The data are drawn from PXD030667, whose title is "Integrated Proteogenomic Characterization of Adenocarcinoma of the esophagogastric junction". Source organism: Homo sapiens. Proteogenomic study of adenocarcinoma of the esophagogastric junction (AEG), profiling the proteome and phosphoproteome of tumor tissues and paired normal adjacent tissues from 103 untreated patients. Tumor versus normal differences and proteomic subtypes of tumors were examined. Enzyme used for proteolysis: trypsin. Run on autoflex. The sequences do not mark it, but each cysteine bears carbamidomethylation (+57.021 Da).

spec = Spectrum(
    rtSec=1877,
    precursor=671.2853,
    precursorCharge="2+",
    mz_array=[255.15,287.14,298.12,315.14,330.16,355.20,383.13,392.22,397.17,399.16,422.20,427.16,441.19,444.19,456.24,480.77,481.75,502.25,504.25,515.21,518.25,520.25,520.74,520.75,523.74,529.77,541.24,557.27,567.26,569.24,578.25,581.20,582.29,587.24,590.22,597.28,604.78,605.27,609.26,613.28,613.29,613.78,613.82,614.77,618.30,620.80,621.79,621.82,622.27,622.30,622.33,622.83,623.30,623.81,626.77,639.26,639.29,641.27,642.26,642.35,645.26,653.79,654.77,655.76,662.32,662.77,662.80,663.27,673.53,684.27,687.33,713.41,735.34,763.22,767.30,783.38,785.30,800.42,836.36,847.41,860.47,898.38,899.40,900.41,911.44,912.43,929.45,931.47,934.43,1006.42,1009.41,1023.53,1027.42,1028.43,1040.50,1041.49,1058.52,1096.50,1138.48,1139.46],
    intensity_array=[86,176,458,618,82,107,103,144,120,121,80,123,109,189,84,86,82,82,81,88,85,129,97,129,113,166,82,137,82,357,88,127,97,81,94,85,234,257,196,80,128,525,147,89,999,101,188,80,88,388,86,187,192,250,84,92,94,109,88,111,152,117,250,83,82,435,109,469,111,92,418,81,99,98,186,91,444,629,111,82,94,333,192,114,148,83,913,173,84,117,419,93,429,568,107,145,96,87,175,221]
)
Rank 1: WQELS[Phospho]PETSGK [98%]
PTMs: phosphorylation on S5
Precursor mass error: -6.6 ppm
Cleavages seen: 6 of 10
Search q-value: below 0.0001
From protein: E3 ubiquitin-protein ligase RNF216 (RNF216, Q9NWF9)
Organism: Homo sapiens
Observed mass: 1340.556 Da
Order not fixed by the main ion series: P6-E7, T8-K11
Peak assignments:
| m/z | ion |
|---|---|
| 298.12 | b(2)-NH3 |
| 315.14 | b(2) |
| 392.22 | y(4) |
| 427.16 | b(3)-NH3 |
| 441.19 | y(8)-NH3++ |
| 444.19 | b(3) |
| 557.27 | b(4) |
| 569.24 | y(10)-H2O++ |
| 578.25 | y(10)++ |
| 618.30 | y(6) |
| 622.30 | p-H3PO4++ |
| 662.77 | p-NH3++ |
| 663.27 | p-NH3++ M+1 |
| 687.33 | y(7)-H3PO4 |
| 767.30 | y(7)-H2O |
| 785.30 | y(7) |
| 800.42 | y(8)-H3PO4 |
| 898.38 | y(8) |
| 929.45 | y(9)-H3PO4 |
| 1009.41 | y(9)-H2O |
| 1027.42 | y(9) |
| 1138.48 | y(10)-NH3 |